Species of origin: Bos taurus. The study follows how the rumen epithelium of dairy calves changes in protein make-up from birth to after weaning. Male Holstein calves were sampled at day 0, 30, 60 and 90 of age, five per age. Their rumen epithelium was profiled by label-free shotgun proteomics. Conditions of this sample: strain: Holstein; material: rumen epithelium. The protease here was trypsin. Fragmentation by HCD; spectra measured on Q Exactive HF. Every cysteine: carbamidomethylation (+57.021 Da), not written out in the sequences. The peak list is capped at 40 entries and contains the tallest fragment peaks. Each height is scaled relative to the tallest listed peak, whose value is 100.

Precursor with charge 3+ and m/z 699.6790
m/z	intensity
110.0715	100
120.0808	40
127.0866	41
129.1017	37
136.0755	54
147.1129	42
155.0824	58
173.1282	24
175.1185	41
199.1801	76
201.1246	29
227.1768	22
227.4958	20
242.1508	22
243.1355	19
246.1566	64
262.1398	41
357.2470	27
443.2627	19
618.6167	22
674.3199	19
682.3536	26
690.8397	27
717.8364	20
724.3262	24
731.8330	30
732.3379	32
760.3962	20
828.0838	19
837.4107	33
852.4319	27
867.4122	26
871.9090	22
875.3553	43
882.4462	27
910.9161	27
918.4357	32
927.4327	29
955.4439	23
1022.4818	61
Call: IIQHEMDHLQGCLFIDK
Est. probability: 0.90
PTMs: only the fixed ones | Monoisotopic mass: 2096.0183 Da | Error: -1.5 ppm | Explained intensity: 41% | Protein match: Peptide deformylase (PDF, F1N5S7) | Residues: 212-228 | Organism: Bos taurus | Residues the ladder does not order: H4-D7, H8-Q10, G11-C12, L13-I15
Peak assignments:
ion	m/z
Imm-H	110.0715
Imm-F	120.0808
y1-H2O	129.1017
y1	147.1129
a2	199.1801
b2	227.1768
y2	262.1398
b12²⁺	731.8330
b12²⁺ M+1	732.3379
y7	852.4319
b7	867.4122
y14²⁺	871.9090
b15²⁺	918.4357
y15-NH3²⁺	927.4327